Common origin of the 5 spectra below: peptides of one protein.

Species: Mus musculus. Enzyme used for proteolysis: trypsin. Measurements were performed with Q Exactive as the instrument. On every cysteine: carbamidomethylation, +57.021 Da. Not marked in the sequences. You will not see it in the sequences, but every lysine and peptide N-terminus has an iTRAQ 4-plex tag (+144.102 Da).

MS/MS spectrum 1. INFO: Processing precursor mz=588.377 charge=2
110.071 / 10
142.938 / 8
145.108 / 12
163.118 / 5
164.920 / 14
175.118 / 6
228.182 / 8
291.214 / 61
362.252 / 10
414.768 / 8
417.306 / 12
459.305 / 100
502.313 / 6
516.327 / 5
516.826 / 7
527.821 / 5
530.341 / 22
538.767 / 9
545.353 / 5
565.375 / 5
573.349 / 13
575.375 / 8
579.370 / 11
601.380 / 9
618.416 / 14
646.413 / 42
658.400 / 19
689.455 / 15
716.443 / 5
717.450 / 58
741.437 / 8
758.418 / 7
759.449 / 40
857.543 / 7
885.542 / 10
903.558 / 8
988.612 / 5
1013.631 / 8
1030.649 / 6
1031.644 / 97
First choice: KTGAAPAK - 99%
Peak labels: whole tag at 145.108 | y1 at 291.214 | y2 at 362.252 | b1 at 417.306 | y3 at 459.305 | y4 at 530.341 | b3 at 575.375 | precursor-H2O^2 at 579.370 | y5 at 601.380 | a4 at 618.416 | b4 at 646.413 | y6 at 658.400 | a5 at 689.455 | b5 at 717.450 | y7-H2O at 741.437 | y7 at 759.449 | a7 at 857.543 | b7 at 885.542

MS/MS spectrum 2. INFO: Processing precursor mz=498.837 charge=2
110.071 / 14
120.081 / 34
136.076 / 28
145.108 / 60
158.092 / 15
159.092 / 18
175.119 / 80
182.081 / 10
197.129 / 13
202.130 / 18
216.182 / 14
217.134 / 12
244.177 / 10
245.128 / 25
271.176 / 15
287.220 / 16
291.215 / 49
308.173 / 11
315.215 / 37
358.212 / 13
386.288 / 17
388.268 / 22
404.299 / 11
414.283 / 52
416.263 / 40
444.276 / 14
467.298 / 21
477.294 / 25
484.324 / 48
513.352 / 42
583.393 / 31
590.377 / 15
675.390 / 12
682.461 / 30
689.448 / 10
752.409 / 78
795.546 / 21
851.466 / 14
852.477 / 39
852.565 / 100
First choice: GLVVPVIR - 99%
Peak labels: whole tag at 145.108 | y1-NH3 at 158.092 | y1 at 175.119 | b1 at 202.130 | y2-NH3 at 271.176 | a2 at 287.220 | b2 at 315.215 | a3 at 386.288 | b3 at 414.283 | y4-NH3 at 467.298 | y4 at 484.324 | b4 at 513.352 | y5 at 583.393 | y6 at 682.461 | y7 at 795.546

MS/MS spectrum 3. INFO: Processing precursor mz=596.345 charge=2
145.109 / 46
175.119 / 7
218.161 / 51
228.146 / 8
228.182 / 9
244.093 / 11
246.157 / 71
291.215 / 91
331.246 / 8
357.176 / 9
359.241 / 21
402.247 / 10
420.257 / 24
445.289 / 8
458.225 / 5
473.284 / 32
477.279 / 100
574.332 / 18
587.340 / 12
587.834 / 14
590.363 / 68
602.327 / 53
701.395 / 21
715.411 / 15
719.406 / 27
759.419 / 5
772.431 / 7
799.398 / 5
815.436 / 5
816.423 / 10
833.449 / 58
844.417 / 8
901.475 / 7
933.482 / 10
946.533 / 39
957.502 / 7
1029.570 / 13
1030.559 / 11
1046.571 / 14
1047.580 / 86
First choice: TINELGEK - 99%
Peak labels: whole tag at 145.109 | a1 at 218.161 | int NE at 244.093 | b1 at 246.157 | y1 at 291.215 | a2 at 331.246 | int INE at 357.176 | b2 at 359.241 | y2-H2O at 402.247 | y2 at 420.257 | a3 at 445.289 | b3 at 473.284 | y3 at 477.279 | a4 at 574.332 | precursor-H2O^2 at 587.340 | precursor-NH3^2 at 587.834 | y4 at 590.363 | b4 at 602.327 | y5-H2O at 701.395 | b5 at 715.411 | y5 at 719.406 | b6 at 772.431 | y6-H2O at 815.436 | y6-NH3 at 816.423 | y6 at 833.449 | b7 at 901.475 | y7 at 946.533

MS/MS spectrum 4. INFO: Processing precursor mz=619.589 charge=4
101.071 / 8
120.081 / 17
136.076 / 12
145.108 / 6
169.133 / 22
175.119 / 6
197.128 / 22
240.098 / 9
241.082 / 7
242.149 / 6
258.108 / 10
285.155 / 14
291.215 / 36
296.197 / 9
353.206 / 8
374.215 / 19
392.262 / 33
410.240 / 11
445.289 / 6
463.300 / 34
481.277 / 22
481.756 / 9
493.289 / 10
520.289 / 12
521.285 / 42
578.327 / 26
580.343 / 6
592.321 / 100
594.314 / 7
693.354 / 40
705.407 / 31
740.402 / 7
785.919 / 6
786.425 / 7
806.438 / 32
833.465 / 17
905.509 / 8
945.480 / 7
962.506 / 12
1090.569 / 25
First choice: ASAFALQEQPVVNAVIDDATK - 99%
Peak labels: immonium Q at 101.071 | immonium F at 120.081 | whole tag at 145.108 | int PV-CO at 169.133 | int PV at 197.128 | int QE-H2O at 240.098 | int LQ at 242.149 | int QE at 258.108 | int VNA at 285.155 | y1 at 291.215 | int PVV at 296.197 | b3 at 374.215 | y2 at 392.262 | int PVVN at 410.240 | y3-H2O at 445.289 | y3 at 463.300 | int PVVNA at 481.277 | a4 at 493.289 | b4 at 521.285 | y4 at 578.327 | int PVVNAV at 580.343 | b5 at 592.321 | y5 at 693.354 | b6 at 705.407 | y6 at 806.438 | b7 at 833.465 | y7 at 905.509 | b8-NH3 at 945.480 | b8 at 962.506 | b9 at 1090.569

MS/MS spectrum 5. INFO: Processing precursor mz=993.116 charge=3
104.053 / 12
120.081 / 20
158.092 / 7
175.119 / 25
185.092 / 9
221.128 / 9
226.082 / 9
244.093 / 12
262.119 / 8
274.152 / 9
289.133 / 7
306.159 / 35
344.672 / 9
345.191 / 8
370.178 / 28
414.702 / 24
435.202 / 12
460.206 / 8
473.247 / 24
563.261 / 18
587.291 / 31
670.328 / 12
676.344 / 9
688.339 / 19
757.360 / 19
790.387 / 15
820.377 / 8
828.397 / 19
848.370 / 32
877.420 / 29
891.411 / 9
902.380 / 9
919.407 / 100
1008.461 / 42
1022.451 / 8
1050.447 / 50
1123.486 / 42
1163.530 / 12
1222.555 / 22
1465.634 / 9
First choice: EAQNTCAMLTTFNEVDMSNIQEMR - 99%
Peak labels: immonium M at 104.053 | immonium F at 120.081 | y1-NH3 at 158.092 | y1 at 175.119 | int NE-H2O at 226.082 | int NE at 244.093 | int FN at 262.119 | b1 at 274.152 | y2-NH3 at 289.133 | y2 at 306.159 | b2 at 345.191 | y3 at 435.202 | b3 at 473.247 | y4 at 563.261 | b4 at 587.291 | b5-H2O at 670.328 | y5 at 676.344 | b5 at 688.339 | y6 at 790.387 | a6 at 820.377 | b6 at 848.370 | y7 at 877.420 | a7 at 891.411 | b7-NH3 at 902.380 | b7 at 919.407 | y8 at 1008.461 | a8 at 1022.451 | b8 at 1050.447 | y9 at 1123.486 | b9 at 1163.530 | y10 at 1222.555 | y12 at 1465.634

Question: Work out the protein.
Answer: Dihydrolipoyllysine-residue succinyltransferase component of 2-oxoglutarate dehydrogenase complex, mitochondrial (Dlst, Q9D2G2).

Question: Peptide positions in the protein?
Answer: KTGAAPAK (146-153), EAQNTCAMLTTFNEVDMSNIQEMR (241-264), ASAFALQEQPVVNAVIDDATK (288-308), GLVVPVIR (327-334), TINELGEK (347-354).

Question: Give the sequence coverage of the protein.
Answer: They cover 69 of 454 residues (15%).